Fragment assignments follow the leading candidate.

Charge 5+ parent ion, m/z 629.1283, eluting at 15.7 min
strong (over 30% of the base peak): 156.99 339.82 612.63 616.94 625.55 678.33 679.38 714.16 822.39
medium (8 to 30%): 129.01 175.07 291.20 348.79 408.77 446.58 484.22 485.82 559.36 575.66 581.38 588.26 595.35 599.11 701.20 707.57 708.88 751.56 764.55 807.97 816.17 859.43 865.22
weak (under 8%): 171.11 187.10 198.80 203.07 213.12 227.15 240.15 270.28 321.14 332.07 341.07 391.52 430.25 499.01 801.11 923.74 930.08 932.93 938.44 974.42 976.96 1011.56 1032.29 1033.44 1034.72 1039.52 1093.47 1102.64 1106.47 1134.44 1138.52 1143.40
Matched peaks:
y1 +R 175.07
y4 +PVL 484.22
y5 +P 581.38
y5++ 291.20
y6 +P 678.33
y6++ 339.82
y11++ 595.35
y13++ +HS 707.57
b14++ 714.16
b17++ +TSN 865.22
b19++ +HS 976.96
b21+++ +GN 708.88
b22+++ +K 751.56
b24+++ +PD 822.39
y1-H2O 156.99
y2-H2O 270.28
b2-H2O 240.15
a1 129.01
b15++ or y14++ 764.55
y15++ or b16++ 807.97
parent-H2O^5 625.55
y6 isotope 679.38
Leading candidate: RTAPSRPTSTVSGQTSNHSGNKPDPPPVLR, 90%
Mods: none
Chemical formula: C131H217N45O45
Mass error: -0.8 ppm
Share of listed intensity explained: 55%
Bond coverage: 9 of 29
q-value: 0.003
Protein match: Ensconsin (Map7, O88735)

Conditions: The analysed material came from Mus musculus. Conditions of this sample: strain: Swiss; material: brain synaptic membrane fraction; time: postnatal day 15. The enzyme used for digestion was trypsin. Run on Orbitrap Fusion, fragmented with HCD. Expect fragment mass errors of up to 0.5 m/z.